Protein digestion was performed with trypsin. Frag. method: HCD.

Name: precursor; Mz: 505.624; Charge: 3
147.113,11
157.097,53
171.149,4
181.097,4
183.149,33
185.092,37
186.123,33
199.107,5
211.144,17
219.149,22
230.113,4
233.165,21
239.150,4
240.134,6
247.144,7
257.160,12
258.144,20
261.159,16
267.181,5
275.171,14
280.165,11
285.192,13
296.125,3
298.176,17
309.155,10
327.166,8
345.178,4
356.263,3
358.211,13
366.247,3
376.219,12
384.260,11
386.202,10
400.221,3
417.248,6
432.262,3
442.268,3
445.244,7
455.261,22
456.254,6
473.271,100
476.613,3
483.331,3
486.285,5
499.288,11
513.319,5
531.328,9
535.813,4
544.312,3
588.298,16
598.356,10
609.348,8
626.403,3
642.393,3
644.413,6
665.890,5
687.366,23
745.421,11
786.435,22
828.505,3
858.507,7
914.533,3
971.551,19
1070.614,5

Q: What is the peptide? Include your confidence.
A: {"SPLFVGKVVDPTQK": "near certain"}

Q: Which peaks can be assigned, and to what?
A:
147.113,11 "y1"
157.097,53 "a2"
171.149,4 "none"
181.097,4 "internal PT-H2O"
183.149,33 "internal PL-CO"
185.092,37 "b2"
186.123,33 "internal GK"
199.107,5 "internal PT"
211.144,17 "internal PL"
219.149,22 "internal FV-CO"
230.113,4 "internal TQ"
233.165,21 "internal LF-CO"
239.150,4 "none"
240.134,6 "none"
247.144,7 "internal FV"
257.160,12 "y2-H2O"
258.144,20 "y2-NH3"
261.159,16 "internal LF"
267.181,5 "none"
275.171,14 "y2"
280.165,11 "b3-H2O"
285.192,13 "internal VGK"
296.125,3 "none"
298.176,17 "b3"
309.155,10 "internal PTQ-H2O"
327.166,8 "internal PTQ"
345.178,4 "none"
356.263,3 "none"
358.211,13 "y3-H2O"
366.247,3 "none"
376.219,12 "y3"
384.260,11 "internal VGKV"
386.202,10 "none"
400.221,3 "none"
417.248,6 "a4"
432.262,3 "internal FVGK"
442.268,3 "internal KVVD"
445.244,7 "b4"
455.261,22 "y4-H2O"
456.254,6 "none"
473.271,100 "y4"
476.613,3 "y13+++"
483.331,3 "none"
486.285,5 "none"
499.288,11 "none"
513.319,5 "none"
531.328,9 "none"
535.813,4 "y10++"
544.312,3 "b5"
588.298,16 "y5"
598.356,10 "none"
609.348,8 "y11++"
626.403,3 "none"
642.393,3 "internal PLFVGK"
644.413,6 "none"
665.890,5 "y12++"
687.366,23 "y6"
745.421,11 "none"
786.435,22 "y7"
828.505,3 "none"
858.507,7 "none"
914.533,3 "y8"
971.551,19 "y9"
1070.614,5 "y10"